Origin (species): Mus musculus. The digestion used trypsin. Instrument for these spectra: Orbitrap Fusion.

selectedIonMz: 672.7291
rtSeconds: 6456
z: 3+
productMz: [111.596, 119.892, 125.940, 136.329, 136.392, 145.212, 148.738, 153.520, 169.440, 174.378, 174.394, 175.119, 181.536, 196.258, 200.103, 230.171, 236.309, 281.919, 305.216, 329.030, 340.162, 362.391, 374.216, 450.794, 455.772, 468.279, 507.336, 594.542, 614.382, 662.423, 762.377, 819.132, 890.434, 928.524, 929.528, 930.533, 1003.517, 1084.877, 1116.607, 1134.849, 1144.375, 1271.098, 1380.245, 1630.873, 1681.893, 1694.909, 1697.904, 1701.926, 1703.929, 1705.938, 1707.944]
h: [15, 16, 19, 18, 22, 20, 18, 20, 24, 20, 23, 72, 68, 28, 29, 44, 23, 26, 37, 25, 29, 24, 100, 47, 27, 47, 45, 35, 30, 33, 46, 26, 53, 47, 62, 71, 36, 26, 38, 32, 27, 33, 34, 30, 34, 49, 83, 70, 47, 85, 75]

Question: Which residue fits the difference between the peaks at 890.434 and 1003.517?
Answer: A residue mass of 113.084, that of leucine or isoleucine (L/I), matches the observed gap of 113.083.

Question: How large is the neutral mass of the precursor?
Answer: Multiplying (m/z − 1.00728) by 3 gives a neutral mass of 2015.165 Da.

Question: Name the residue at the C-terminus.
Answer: Arginine (R).

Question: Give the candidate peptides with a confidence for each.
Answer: (+304.21)-YK(+304.21)LLQSATEAQR - 99%

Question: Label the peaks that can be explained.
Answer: y3 at 374.216; y1 at 175.119; y8 at 890.434; b1 at 468.279; b2^2 at 450.794; y7 at 762.377; b3^2 at 507.336; y10 at 1116.607; tag ion at 305.216; y9 at 1003.517; b6-H2O^2 at 662.423

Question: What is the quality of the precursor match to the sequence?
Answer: The computed m/z is 672.7293; the error is therefore -0.3 ppm.

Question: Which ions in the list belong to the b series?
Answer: b1, b2 and b3.